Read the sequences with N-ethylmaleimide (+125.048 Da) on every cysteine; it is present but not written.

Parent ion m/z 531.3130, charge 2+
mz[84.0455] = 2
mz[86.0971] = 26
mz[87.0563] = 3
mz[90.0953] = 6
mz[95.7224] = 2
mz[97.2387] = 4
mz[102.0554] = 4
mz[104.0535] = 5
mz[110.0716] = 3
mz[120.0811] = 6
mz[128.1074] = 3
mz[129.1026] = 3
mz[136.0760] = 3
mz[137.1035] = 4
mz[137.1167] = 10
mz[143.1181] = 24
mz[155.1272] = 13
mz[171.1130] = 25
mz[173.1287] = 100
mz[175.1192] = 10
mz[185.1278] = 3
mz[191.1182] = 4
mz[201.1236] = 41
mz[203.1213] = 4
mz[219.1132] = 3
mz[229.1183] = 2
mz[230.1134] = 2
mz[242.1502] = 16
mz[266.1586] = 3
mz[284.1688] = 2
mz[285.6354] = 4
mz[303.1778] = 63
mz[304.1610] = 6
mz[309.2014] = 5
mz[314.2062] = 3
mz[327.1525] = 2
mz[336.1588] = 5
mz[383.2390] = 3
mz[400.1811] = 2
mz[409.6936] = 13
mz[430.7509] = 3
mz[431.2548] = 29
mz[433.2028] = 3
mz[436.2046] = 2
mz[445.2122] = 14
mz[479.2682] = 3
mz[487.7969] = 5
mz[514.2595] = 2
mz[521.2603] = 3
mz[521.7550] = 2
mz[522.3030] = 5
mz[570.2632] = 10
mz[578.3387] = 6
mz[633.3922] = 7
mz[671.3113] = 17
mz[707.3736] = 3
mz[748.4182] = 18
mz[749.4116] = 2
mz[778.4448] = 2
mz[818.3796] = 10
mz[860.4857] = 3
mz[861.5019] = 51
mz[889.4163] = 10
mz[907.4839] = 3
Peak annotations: 155.1272 y1+ +K[+8.0142], 284.1688 y2+ +E, 383.2390 y3+ +V, 633.3922 y5+ +NK[+8.0142], 748.4182 y6+ +D, 861.5019 y7+ +L, 431.2548 y7++, 487.7969 y8++ +I, 201.1236 b2+ +SI, 314.2062 b3+ +L, 137.1167 y1-H2O+, 266.1586 y2-H2O+, 173.1287 a2+, 522.3030 parent-H2O++, 229.1183 int LD, 479.2682 int LDNK[+8.0142], 84.0455 imm E-H2O, 86.0971 imm L/I, 87.0563 imm N, 102.0554 imm E
Proposed sequence: SILDNK[+8.0142]VEK[+8.0142] (almost certain)
Chemical formula: C33[13C]12H80N8[15N]4O16; Mass error: +1.4 ppm; Share of listed intensity explained: 50%; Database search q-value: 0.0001; From protein: Heat shock protein 83 (Hsp83, P02828); Neutral mass: 1060.611 Da; Order not fixed by the main ion series: N5-K6

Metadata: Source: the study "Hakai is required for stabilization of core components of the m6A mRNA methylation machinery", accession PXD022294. This sample is of Drosophila melanogaster origin. The sample: strain: S2R+; material: cells; silac mix: Hakai knockdown (heavy) vs lacZ control knockdown (light), forward. The enzyme used for digestion was trypsin. MS instrument: Q Exactive Plus | fragmentation: HCD.